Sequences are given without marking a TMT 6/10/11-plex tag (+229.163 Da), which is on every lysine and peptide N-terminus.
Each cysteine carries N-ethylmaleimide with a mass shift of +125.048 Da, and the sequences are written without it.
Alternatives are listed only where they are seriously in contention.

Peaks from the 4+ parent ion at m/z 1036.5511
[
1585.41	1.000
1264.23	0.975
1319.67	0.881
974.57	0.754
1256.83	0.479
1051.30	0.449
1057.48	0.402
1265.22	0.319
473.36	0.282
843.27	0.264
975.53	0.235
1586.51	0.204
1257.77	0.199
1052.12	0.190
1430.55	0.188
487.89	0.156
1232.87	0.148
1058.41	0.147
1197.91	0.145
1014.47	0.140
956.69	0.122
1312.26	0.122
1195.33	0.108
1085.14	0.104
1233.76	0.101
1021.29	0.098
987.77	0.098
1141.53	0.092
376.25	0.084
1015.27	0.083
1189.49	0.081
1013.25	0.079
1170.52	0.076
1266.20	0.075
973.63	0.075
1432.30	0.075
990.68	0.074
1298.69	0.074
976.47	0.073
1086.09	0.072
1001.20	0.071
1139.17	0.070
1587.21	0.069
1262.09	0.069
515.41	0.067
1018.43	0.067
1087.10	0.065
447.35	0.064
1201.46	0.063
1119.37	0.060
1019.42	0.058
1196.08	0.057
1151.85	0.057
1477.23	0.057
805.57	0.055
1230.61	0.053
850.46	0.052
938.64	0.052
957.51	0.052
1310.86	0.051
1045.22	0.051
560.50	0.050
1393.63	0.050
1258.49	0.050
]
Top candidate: GWVLGPNNYYSFASQQQKPEDSTIPSTELAK (prob. 0.90)
Chemical formula: C179[13C]12H291N42[15N]3O57 | Theoretical neutral mass: 4142.1569 Da | Mass error: +4.4 ppm | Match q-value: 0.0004 | From protein: 26S proteasome non-ATPase regulatory subunit 8 (Psmd8, Q9CX56) | Residues: 310-340 | Neutral mass: 4142.175 Da
Fragment matches: 376.25 y1+; 447.35 y2+; 473.36 b2+; 487.89 y7++; 560.50 y3+; 974.57 y7+; 975.53 y7+ isotope; 987.77 y14++; 1021.29 b16++; 1051.30 y15++; 1230.61 b9+; 1264.23 b18++; 1393.63 b10+; 1585.41 b24++

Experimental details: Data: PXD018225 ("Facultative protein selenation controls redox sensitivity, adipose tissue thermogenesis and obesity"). The material is from Mus musculus. The peptides come from proteins digested with trypsin. Fragment spectra were generated by CID and measured on LTQ Orbitrap Velos. The fragment scans are low resolution (about ±0.5 m/z).